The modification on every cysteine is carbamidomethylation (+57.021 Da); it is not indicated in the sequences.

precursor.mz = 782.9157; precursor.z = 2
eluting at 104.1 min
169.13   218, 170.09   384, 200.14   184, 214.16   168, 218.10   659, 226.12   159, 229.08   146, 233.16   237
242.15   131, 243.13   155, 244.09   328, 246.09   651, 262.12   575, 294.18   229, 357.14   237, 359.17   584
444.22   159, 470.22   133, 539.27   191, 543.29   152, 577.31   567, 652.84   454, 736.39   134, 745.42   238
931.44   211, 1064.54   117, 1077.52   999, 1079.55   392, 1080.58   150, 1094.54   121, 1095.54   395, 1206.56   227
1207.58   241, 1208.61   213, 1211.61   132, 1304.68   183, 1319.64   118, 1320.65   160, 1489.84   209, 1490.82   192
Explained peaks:
736.39: y6
1079.55: y9 +ETL
1304.68: y11 +PQ
652.84: y11 2+
233.16: a2
Proposed peptide: LFPQETLFLEAKE, 0.90
Modified residues: none | Chemical formula: C74H113N15O22 | Error: -1.0 ppm | Share of listed intensity explained: 13% | Bond coverage: 3 of 12 | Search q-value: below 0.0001 | Neutral mass: 1563.817 Da

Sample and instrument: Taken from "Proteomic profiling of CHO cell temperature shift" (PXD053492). Species sampled: Cricetulus griseus. Sample conditions: strain: CHO-K1 (monoclonal antibody producing); material: cells; medium: SFM-II; treatment: 37 °C (no shift). Protein digestion was performed with trypsin. Fragmentation: HCD; instrument: Orbitrap Eclipse.